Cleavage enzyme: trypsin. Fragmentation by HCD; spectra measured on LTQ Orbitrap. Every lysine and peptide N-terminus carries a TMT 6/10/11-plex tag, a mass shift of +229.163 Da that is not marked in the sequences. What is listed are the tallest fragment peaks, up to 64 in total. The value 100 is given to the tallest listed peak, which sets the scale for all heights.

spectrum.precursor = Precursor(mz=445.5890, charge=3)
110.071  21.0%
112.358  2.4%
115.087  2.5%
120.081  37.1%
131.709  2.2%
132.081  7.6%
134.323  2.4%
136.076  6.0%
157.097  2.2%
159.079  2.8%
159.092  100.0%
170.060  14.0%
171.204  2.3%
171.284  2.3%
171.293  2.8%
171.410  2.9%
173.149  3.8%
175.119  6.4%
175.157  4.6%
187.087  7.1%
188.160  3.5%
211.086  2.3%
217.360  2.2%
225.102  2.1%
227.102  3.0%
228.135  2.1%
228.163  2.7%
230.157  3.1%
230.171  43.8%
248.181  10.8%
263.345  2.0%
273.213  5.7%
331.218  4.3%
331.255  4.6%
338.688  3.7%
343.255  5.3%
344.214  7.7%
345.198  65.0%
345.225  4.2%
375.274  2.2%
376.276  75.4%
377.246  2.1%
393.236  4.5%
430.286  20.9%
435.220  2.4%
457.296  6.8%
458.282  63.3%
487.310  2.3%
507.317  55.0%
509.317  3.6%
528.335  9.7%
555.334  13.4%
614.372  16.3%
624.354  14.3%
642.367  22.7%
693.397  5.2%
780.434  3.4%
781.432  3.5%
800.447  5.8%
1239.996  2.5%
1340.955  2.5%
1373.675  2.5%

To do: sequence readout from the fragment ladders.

With m/z 445.5890 and charge 3+, the precursor has a neutral mass of 1333.745 Da.

y ladder as read from the C-terminus, with water plus a proton (19.018) as the base:
y1 376.276: +357.258 = K(+229.16)
y2 507.317: +131.041 = M
y3 693.397: +186.080 = W
y4 780.434: +87.037 = S
Remaining mass between the last y ion and MH+: 554.32 = a gap, not read here

In the b series, reading runs from the N-terminus and begins at a proton (1.007):
b1 345.198: +344.191 = D with the terminal +229.16
b2 458.282: +113.084 = L/I
b3 555.334: +97.052 = P
b4 642.367: +87.033 = S
Spacing between the final b ion and MH+ minus water: 674.37 = a gap, not read here

The sequence assigned to this spectrum is DLPSWMK, and its computed mass is 1333.747 Da. Caveat: nothing in these steps tells L from I.

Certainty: 99%
Matched peaks:
Imm-W 159.092
intact tag 230.171
y3-17^2+ 338.688
b1 345.198
y1 376.276
a2 430.286
b2 458.282
y2 507.317
b3 555.334
a4 614.372
b4-18 624.354
b4 642.367
y3 693.397
y4 780.434